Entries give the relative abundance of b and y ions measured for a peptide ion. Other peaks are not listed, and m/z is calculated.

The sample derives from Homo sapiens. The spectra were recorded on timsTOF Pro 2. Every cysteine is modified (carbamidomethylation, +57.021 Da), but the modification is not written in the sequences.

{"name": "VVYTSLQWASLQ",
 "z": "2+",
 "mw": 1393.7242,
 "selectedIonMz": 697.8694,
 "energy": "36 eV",
 "ions": [[362.207, 1.00, "b3"], [418.230, 0.79, "y4"], [604.309, 0.63, "y5"], [663.371, 0.34, "b6"], [791.430, 0.49, "b7"], [977.509, 0.58, "b8"], [1048.546, 0.19, "b9"]]}

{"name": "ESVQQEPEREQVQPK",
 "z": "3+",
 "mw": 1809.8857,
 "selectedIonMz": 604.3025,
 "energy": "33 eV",
 "ions": [[244.166, 0.78, "y2"], [442.751, 0.68, "y7^2"], [471.293, 0.41, "y4"], [555.799, 0.39, "y9^2"], [572.267, 0.32, "b5"], [599.351, 0.20, "y5"], [620.320, 0.29, "y10^2"], [684.349, 1.00, "y11^2"], [728.394, 0.14, "y6"], [748.379, 0.34, "y12^2"], [841.429, 0.32, "y14^2"], [1110.590, 0.41, "y9"]]}

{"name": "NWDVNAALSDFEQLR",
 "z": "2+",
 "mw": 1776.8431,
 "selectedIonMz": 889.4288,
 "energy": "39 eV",
 "ions": [[288.203, 0.24, "y2"], [301.130, 0.32, "b2"], [416.156, 1.00, "b3"], [416.262, 0.27, "y3"], [515.225, 0.73, "b4"], [629.268, 0.30, "b5"], [692.373, 0.18, "y5"], [700.305, 0.65, "b6"], [771.342, 0.04, "b7"], [807.400, 0.31, "y6"], [884.426, 0.20, "b8"], [894.432, 0.43, "y7"], [971.458, 0.25, "b9"], [1007.516, 0.29, "y8"], [1078.553, 0.35, "y9"], [1086.485, 0.35, "b10"], [1149.590, 0.28, "y10"], [1263.633, 0.46, "y11"], [1362.701, 0.10, "y12"], [1477.728, 0.17, "y13"]]}

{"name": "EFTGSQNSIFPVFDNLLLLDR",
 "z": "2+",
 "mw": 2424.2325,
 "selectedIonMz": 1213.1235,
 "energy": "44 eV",
 "ions": [[290.146, 0.92, "y2"], [378.166, 0.25, "b3"], [403.230, 1.00, "y3"], [516.314, 0.65, "y4"], [522.219, 0.20, "b5"], [650.278, 0.58, "b6"], [742.482, 0.37, "y6"], [764.321, 0.30, "b7"], [851.353, 0.54, "b8"], [964.437, 0.27, "b9"], [1111.505, 0.37, "b10"], [1118.620, 0.23, "y9"], [1217.689, 0.34, "y10"], [1314.742, 0.53, "y11"], [1461.810, 0.25, "y12"]]}

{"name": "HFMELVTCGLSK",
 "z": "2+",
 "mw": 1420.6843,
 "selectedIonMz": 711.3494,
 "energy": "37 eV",
 "ions": [[347.229, 1.00, "y3"], [404.250, 0.48, "y4"], [564.281, 0.12, "y5"], [658.302, 0.76, "b5"], [665.329, 0.81, "y6"], [757.370, 0.53, "b6"], [764.397, 0.66, "y7"], [858.418, 0.64, "b7"], [877.481, 0.29, "y8"], [1137.564, 0.51, "y10"], [1188.554, 0.27, "b10"], [1275.586, 0.63, "b11"]]}

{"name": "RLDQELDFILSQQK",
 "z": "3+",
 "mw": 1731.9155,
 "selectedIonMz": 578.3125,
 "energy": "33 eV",
 "ions": [[270.192, 0.50, "b2"], [275.171, 0.33, "y2"], [321.664, 0.33, "b5^2"], [385.219, 0.39, "b3"], [403.230, 0.23, "y3"], [490.262, 0.84, "y4"], [513.278, 0.32, "b4"], [603.346, 0.99, "y5"], [642.321, 0.88, "b5"], [716.430, 0.27, "y6"], [755.405, 0.30, "b6"], [863.499, 0.15, "y7"], [870.432, 1.00, "b7"], [978.525, 0.23, "y8"], [1017.500, 0.26, "b8"], [1091.609, 0.24, "y9"], [1130.584, 0.07, "b9"], [1243.668, 0.09, "b10"]]}